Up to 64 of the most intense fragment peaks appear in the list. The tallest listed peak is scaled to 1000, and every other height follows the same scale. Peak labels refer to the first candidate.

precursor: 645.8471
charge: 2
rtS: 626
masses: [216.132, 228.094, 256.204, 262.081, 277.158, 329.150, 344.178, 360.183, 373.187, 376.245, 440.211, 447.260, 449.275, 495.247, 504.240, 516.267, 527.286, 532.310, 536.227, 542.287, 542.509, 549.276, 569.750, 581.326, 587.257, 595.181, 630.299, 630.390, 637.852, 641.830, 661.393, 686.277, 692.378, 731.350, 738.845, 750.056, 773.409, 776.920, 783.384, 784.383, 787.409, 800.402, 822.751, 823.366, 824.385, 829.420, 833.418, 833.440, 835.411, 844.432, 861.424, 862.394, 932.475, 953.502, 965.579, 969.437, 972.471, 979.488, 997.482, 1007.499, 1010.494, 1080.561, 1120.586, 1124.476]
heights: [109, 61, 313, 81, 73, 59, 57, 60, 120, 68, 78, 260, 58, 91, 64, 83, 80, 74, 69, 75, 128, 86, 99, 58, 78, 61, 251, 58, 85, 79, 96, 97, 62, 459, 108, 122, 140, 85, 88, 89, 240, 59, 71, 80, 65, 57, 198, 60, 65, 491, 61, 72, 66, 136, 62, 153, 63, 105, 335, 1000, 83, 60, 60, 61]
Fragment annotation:
  630.299 y5
  731.350 y6 +T
  844.432 y7 +L
  1007.499 y8 +Y
  1120.586 y9 +L
  447.260 b3 +[Carbamidomethyl]-ILY
  661.393 b5 +LT
  495.247 y8-H2O++
  256.204 a2
Best match: [Carbamidomethyl]-ILYLTPEQEK, probability 0.85
Modifications: carbamidomethylation on the N-terminus
Chemical formula: C59H95N13O19
Calculated mass: 1289.6867 Da
Precursor error: -5.5 ppm
Intensity explained: 38%
Bonds covered: 5 of 9
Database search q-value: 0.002
From protein: Eukaryotic peptide chain release factor subunit 1 (Etf1, Q8BWY3)
Taxon: Mus musculus
Observed mass: 1289.680 Da
Residues the ladder does not order: P6-K10

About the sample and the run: Material from Mus musculus was analysed. Proteins were digested with trypsin.